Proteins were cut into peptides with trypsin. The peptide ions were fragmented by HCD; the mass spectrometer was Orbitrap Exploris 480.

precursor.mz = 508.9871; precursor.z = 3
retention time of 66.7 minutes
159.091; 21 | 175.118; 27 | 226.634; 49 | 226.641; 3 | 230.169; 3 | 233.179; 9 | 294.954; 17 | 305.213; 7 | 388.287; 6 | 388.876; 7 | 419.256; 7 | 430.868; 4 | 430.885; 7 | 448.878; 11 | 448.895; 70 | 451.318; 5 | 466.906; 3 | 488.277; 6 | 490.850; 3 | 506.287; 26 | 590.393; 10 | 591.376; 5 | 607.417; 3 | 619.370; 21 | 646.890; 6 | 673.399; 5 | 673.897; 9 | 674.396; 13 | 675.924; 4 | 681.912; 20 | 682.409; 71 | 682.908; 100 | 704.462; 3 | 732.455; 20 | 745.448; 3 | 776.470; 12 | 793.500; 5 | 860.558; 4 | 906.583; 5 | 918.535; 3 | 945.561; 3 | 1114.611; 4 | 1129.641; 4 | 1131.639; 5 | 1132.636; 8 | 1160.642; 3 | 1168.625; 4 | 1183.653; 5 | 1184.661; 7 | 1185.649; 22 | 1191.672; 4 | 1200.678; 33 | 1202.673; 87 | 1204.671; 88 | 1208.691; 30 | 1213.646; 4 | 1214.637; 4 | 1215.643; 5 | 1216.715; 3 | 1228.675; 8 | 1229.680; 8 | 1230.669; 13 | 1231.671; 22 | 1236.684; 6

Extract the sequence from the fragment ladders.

Neutral precursor mass: 1523.939 Da, from m/z 508.9871 at charge 3+.

y series (read from the C-terminus; start 19.018, water plus a proton):
y1 175.118: +156.100 = R
y2 607.417: +432.299 = K(+304.21)
y3 793.500: +186.083 = W
y4 906.583: +113.083 = L/I
Step from the final y ion to the whole peptide (MH+): 618.36 = a gap that could be Q + W, after taking off the terminal +304.21

The b ions, taken from the N-terminus, build up from a proton (1.007):
b1 419.256: +418.249 = N with the terminal +304.21
b2 506.287: +87.031 = S
b3 619.370: +113.083 = L/I
b4 732.455: +113.085 = L/I
b5 918.535: +186.080 = W
Gap from the last b ion to MH+ - H2O: 588.40 = a gap that could be K(+304.21) + R

With a calculated mass of 1523.943 Da, (tmtpro)-NSLLWK(tmtpro)R is the matched peptide. Telling L from I takes more than these masses.

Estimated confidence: 0.99
Interpreted peaks:
y(1)	175.118
b(2)	506.287
b(3)	619.370
Imm-W	159.091
b(4)	732.455
y(3)-NH3	776.470
y(2)-NH3	590.393
b(1)	419.256
whole tag	305.213
b(2)-H2O	488.277
y(3)	793.500
a(3)	591.376
y(4)	906.583
b(6)²⁺	675.924
a(4)	704.462
y(2)	607.417
b(5)	918.535